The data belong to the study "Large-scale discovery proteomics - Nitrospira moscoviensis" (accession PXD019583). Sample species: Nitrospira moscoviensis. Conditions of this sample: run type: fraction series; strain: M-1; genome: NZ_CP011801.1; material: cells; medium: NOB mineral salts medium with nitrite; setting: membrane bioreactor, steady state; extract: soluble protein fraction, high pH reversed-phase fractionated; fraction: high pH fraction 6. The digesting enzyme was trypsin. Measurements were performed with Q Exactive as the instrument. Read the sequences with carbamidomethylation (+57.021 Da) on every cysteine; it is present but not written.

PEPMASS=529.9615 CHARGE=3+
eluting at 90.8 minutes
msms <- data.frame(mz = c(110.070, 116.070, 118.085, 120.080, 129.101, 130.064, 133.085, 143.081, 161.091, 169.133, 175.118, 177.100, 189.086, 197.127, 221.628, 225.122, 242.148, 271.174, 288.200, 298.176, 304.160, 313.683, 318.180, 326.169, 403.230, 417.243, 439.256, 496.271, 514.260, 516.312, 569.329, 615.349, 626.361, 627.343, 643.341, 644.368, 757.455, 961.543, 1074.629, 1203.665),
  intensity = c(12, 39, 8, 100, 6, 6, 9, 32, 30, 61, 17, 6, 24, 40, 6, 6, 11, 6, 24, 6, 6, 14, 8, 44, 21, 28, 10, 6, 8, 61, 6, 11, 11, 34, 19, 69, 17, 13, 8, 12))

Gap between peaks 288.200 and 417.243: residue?
Observed 129.043, residue mass 129.043, matched to glutamate (E).

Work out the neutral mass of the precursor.
1586.863 Da, calculated as (m/z − 1.00728) × 3.

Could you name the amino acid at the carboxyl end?
It is leucine or isoleucine (L/I).

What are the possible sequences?
  STPVELGFLQVERI: very strong

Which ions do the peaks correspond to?
120.080 F immonium | 161.091 a2 | 169.133 internal PV-CO | 189.086 b2 | 197.127 internal PV | 242.148 internal LQ | 271.174 y2-NH3 | 288.200 y2 | 298.176 internal TPV | 313.683 y5-H2O++ | 318.180 internal LGF | 326.169 internal PVE | 417.243 y3 | 439.256 internal PVEL | 496.271 internal PVELG | 516.312 y4 | 626.361 y5-H2O | 643.341 internal PVELGF | 644.368 y5 | 757.455 y6 | 961.543 y8 | 1074.629 y9 | 1203.665 y10

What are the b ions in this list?
b2.

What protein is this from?
Transcription termination/antitermination protein NusG (nusG, A0A0K2G9J3), residues 165 to 178.

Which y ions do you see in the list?
y2, y3, y4, y5, y6, y8, y9 and y10.